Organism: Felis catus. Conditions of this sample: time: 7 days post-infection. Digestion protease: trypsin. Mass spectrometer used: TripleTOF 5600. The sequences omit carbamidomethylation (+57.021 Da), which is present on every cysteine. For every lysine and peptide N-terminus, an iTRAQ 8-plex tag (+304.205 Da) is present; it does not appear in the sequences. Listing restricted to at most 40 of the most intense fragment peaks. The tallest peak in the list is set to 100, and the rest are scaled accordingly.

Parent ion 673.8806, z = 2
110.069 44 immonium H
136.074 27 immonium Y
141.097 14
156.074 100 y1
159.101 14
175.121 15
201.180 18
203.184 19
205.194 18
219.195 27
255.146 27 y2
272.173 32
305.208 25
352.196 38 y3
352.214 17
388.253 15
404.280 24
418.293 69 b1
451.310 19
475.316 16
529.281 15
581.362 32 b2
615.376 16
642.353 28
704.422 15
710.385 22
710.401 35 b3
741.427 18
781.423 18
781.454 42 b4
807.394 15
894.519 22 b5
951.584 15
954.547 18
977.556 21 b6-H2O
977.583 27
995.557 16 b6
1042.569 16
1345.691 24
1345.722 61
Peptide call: LYEALTPVH
Estimated confidence: 99%
Runners-up: nothing close
Chemical formula: C56[13C]7H99N14[15N]O17; Cleavages seen: 8 of 8; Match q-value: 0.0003; From protein: Cleavage and polyadenylation specific factor 3 (CPSF3, A0ABI7VQP1); Measured neutral mass: 1345.747 Da; Order not fixed by the main ion series: none